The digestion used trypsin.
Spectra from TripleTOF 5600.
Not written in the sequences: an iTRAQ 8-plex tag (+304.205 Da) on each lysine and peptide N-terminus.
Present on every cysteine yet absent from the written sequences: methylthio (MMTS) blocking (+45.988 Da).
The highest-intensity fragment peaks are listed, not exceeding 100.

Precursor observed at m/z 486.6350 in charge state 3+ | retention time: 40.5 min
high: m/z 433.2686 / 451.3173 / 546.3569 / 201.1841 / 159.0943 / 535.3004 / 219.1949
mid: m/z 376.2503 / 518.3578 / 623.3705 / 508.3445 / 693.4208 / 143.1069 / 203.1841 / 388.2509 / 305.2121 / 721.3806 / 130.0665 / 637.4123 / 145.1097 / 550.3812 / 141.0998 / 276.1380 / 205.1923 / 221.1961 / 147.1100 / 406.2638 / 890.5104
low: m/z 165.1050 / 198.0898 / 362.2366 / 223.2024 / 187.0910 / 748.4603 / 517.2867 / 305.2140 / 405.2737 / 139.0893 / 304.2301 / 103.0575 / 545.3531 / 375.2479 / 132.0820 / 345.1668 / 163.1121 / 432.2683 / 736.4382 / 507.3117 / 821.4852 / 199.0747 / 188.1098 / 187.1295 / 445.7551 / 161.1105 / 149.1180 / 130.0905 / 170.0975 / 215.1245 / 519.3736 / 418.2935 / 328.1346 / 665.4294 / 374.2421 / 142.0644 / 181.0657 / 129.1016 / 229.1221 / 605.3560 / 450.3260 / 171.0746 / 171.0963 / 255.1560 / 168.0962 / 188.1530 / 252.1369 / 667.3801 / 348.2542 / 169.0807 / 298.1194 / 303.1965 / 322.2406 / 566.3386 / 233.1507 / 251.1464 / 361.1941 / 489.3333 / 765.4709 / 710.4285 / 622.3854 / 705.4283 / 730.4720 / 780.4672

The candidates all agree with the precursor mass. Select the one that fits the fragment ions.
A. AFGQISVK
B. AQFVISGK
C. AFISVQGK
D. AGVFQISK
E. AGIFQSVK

Answer: E

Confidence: near certain, 99%
Explained peaks: 433.2686: b2 | 451.3173: y1 | 546.3569: b3 | 376.2503: b1 | 518.3578: a3 | 693.4208: b4 | 305.2121: cleaved tag | 637.4123: y3 | 550.3812: y2 | 890.5104: b6-H2O | 748.4603: y4-NH3 | 405.2737: a2 | 821.4852: b5 | 665.4294: a4 | 374.2421: y4-H2O++ | 348.2542: a1 | 765.4709: y4